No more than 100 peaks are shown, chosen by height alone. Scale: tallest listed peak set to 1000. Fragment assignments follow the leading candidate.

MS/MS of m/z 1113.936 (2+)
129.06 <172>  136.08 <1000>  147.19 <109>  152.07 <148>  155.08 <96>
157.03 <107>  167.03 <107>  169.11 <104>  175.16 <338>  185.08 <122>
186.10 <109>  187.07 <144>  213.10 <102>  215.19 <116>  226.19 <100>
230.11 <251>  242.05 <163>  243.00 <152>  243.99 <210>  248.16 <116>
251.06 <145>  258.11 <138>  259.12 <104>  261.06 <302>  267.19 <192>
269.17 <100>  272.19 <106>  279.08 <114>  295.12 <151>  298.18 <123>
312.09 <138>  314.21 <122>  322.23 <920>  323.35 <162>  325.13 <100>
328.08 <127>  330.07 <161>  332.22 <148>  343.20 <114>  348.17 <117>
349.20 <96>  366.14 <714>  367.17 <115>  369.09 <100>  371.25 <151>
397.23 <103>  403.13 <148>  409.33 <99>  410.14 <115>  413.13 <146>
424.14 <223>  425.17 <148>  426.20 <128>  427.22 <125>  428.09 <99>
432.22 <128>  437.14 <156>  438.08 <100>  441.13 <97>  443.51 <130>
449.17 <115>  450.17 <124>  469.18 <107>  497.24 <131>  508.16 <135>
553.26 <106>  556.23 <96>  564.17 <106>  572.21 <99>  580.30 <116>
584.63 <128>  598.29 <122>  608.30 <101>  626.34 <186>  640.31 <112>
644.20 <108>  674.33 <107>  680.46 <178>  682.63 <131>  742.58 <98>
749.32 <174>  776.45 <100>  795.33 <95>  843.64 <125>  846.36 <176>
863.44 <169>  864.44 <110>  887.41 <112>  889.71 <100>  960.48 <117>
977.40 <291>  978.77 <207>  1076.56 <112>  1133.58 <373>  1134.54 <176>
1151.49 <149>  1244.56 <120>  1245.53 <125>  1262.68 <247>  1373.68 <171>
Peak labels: 136.08: immonium Y, 322.23: y2, 366.14: b3, 1133.58: y10-H3PO4, 175.16: y1 or a2, 977.40: y8-H3PO4, 1262.68: y11-H3PO4, 626.34: b5, 680.46: y5, 749.32: y6-H3PO4, 863.44: y7-H3PO4, 437.14: y3, 497.24: b4, 185.08: b2-H2O, 598.29: a5, 348.17: b3-H2O, 367.17: b3 M+1, 1076.56: y9-H3PO4, 864.44: y7-H3PO4 M+1, 469.18: a4, 608.30: b5-H2O
Possible peptides:
  SDYMEIQEGVNNS(+79.97)NEDFR, confident
Share of listed intensity explained: 36%
Cleavages seen: 6 of 17
Protein: Potassium voltage-gated channel subfamily A member 2 (Kcna2, P63141)
Residues: 456-473
Residues whose order the peaks leave open: S1-Y3, I6-S13, N14-E15, F17-R18

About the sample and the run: Sample: Mus musculus. The peptides were measured on Orbitrap Fusion Lumos. Low-resolution MS/MS; allow 0.5 m/z on fragment masses.